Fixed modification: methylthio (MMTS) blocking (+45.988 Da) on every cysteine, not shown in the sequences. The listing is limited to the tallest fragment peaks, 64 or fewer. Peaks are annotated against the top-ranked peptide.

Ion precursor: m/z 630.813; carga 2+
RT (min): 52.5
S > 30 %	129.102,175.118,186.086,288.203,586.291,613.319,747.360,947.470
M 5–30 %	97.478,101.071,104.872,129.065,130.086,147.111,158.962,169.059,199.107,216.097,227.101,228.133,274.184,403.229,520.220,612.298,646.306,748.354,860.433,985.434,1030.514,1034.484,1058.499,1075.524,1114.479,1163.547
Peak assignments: 175.118 = y1+ +R; 288.203 = y2+ +L; 403.229 = y3+ +D; 646.306 = y5+ +NE; 747.360 = y6+ +T; 860.433 = y7+ +I; 947.470 = y8+ +S; 1075.524 = y9+ +Q; 186.086 = b2+ +GQ; 1058.499 = y9-NH3+; 169.059 = b2-NH3+; 216.097 = QS internal; 101.071 = Q immonium
Sequence: GQQSITNEDLR
ID confidence: confident, 99%
Next best: nothing close
PTMs: none; Molecular formula: C50H85N17O21; Calculated mass: 1259.6106 Da; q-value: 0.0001; Protein match: F-box protein SKP2 (SKP2, P42843); Location: 271-281; Species: Saccharomyces cerevisiae; Neutral mass: 1259.611 Da; Stretches of unproven order: G1-Q2, N7-E8

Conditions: The material is from Saccharomyces cerevisiae. The study tests an affinity resin built from a high-affinity ubiquitin-binding domain (OtUBD) for enriching ubiquitylated proteins from budding yeast lysates. One experiment compares OtUBD resin with a control resin under native and denaturing lysis. A second compares OtUBD-enriched ubiquitylomes of wild-type yeast with E3 ligase deletion strains (bre1Δ, pib1Δ) by label-free quantitation. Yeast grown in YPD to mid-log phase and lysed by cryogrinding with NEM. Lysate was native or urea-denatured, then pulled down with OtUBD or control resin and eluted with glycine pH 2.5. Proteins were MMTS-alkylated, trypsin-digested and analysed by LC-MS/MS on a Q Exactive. Conditions of this sample: material: whole cell lysate, affinity pulldown eluate; medium: YPD; time: mid-exponential phase. Cleaved with trypsin. Mass spectrometer used: Q Exactive.